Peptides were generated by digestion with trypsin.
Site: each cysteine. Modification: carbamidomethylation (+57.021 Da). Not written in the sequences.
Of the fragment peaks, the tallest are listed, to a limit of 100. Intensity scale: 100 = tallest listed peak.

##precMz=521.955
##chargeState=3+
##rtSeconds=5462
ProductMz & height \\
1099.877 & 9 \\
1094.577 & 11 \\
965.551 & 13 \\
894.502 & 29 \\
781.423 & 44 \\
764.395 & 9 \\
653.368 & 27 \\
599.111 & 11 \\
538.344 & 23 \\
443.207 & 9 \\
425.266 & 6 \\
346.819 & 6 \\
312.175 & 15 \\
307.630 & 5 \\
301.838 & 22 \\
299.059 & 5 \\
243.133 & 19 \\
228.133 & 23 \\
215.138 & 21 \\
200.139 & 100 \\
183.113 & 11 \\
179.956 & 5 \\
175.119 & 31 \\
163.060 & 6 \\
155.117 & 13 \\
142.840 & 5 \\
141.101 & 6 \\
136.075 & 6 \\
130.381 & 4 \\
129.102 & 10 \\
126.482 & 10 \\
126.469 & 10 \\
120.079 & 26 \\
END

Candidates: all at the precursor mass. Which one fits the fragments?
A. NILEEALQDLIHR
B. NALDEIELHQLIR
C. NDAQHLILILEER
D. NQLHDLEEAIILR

A
The b and y ions that match come to 10 for A, 1 for B, 1 for C and 1 for D.

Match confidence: confident, 99%
Labelled peaks: 175.119 = y1; 200.139 = a2; 215.138 = LE-CO internal; 228.133 = b2; 243.133 = LE internal; 312.175 = y2; 425.266 = y3; 538.344 = y4; 653.368 = y5; 764.395 = y6-NH3; 781.423 = y6; 894.502 = y7; 965.551 = y8; 1094.577 = y9